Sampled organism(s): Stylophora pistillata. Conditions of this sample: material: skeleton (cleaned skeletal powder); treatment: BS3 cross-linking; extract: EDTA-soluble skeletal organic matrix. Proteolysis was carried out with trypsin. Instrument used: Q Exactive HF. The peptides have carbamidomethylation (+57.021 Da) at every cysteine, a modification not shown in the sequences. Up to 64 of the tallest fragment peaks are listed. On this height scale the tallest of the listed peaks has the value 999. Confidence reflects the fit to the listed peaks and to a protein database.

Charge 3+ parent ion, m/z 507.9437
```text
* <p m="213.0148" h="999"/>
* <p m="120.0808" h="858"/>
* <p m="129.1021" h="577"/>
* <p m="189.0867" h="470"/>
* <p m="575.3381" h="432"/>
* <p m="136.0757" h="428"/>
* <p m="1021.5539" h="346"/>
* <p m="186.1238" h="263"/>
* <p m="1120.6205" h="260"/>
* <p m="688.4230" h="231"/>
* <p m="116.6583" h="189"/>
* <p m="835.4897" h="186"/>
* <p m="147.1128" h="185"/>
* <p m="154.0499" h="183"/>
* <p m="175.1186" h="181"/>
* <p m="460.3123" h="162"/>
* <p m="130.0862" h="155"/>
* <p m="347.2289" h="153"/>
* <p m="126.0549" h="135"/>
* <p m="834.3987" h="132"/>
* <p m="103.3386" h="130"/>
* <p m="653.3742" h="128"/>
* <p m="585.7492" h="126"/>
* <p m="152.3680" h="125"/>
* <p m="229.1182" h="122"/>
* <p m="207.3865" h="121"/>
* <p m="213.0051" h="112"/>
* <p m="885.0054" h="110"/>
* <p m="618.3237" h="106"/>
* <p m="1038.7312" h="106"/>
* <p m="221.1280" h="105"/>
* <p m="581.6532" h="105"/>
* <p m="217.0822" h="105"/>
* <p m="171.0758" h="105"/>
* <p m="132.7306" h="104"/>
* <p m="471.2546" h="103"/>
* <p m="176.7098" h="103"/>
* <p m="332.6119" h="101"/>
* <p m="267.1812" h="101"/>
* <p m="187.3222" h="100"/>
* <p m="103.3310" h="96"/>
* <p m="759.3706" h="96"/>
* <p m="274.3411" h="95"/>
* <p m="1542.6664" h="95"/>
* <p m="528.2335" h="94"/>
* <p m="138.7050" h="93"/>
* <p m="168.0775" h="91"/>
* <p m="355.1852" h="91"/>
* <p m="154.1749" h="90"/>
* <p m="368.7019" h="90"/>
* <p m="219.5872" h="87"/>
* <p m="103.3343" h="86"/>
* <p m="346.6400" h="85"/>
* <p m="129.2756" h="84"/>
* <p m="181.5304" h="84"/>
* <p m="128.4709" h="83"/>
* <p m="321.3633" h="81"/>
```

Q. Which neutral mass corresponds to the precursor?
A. 1520.809 Da, i.e. (m/z − 1.00728) × 3.

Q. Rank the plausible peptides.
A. SEGKVGEFLDLSLK, probability 0.99

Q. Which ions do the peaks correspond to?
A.
- imm(F), 120.0808
- y1-H2O, 129.1021
- y1-NH3, 130.0862
- y1, 147.1128
- a2, 189.0867
- b2, 217.0822
- y3, 347.2289
- y4, 460.3123
- y5, 575.3381
- y12 2+, 653.3742
- y6, 688.4230
- b8, 834.3987
- y7, 835.4897
- y9, 1021.5539
- y10, 1120.6205

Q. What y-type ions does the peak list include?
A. y1, y3, y4, y5, y6, y7, y9, y10 and y12.

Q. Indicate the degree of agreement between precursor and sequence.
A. Calc. m/z 507.9435, error +0.4 ppm.

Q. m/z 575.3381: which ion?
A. The identity of the m/z 575.3381 peak is y5: the last 5 residues (DLSLK), charge 1+.